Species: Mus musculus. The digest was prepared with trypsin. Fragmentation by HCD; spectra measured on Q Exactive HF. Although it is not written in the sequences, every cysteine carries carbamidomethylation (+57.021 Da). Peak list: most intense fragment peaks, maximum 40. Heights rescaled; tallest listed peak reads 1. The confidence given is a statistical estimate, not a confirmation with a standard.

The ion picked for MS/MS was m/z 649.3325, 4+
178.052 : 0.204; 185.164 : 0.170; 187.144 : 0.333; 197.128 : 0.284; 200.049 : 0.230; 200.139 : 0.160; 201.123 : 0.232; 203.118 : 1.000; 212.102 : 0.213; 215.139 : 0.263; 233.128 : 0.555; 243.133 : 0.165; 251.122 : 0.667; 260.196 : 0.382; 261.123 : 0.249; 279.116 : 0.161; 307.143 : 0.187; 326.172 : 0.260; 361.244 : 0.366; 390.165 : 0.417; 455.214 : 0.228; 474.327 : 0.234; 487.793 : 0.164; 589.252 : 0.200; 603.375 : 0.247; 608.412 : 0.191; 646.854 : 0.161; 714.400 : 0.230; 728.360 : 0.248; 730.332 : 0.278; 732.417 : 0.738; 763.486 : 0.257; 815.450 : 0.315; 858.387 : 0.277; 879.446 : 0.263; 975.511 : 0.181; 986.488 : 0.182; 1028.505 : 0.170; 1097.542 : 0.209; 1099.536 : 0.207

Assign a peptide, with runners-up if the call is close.
FMNSHLQKPYEINLM[+15.9949]EELTLK, high, 99%

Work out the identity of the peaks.
251.122 [a2] | 260.196 [y2] | 279.116 [b2] | 361.244 [y3] | 390.165 [int PYE] | 474.327 [y4] | 603.375 [y5] | 714.400 [y6-H2O] | 730.332 [b6] | 732.417 [y6] | 815.450 [y7-CH4SO] | 858.387 [b7] | 879.446 [y7] | 975.511 [y8-NH3] | 986.488 [b8]

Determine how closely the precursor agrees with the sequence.
The deviation from the calculated m/z of 649.3303 is +3.4 ppm.

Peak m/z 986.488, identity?
The annotation at m/z 986.488 is b8, which stands for the first 8 residues (FMNSHLQK), charge 1+.